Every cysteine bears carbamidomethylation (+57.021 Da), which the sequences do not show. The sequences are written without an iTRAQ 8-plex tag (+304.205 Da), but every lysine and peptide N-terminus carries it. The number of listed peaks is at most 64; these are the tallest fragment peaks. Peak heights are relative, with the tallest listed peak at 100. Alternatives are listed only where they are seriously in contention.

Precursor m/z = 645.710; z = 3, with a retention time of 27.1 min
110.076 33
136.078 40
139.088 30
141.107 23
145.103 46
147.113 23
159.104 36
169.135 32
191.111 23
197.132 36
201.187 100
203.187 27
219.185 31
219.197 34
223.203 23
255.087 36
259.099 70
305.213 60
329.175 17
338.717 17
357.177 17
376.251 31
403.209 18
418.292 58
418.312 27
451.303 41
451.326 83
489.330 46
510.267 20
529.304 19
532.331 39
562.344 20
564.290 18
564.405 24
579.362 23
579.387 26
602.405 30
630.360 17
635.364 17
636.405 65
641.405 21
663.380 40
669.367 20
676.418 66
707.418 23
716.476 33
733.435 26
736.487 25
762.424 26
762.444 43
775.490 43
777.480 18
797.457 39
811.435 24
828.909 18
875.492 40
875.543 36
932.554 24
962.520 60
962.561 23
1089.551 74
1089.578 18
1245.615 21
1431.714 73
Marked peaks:
305.213,cleaved tag
338.717,y3++
418.292,b1
451.326,y1
489.330,b2
562.344,y2-NH3
579.387,y2
602.405,b3
676.418,y3
777.480,y4
962.520,b6
ID: IAINMDPVTPQK [99%]
Molecular formula: C72[13C]14H147N21[15N]2O24S
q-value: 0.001
Measured neutral mass: 1934.108 Da

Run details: organism=Arachis hypogaea. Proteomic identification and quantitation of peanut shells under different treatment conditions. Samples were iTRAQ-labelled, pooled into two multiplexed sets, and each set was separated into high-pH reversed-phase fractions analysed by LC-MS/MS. Cleavage enzyme: trypsin. The instrument was TripleTOF 5600.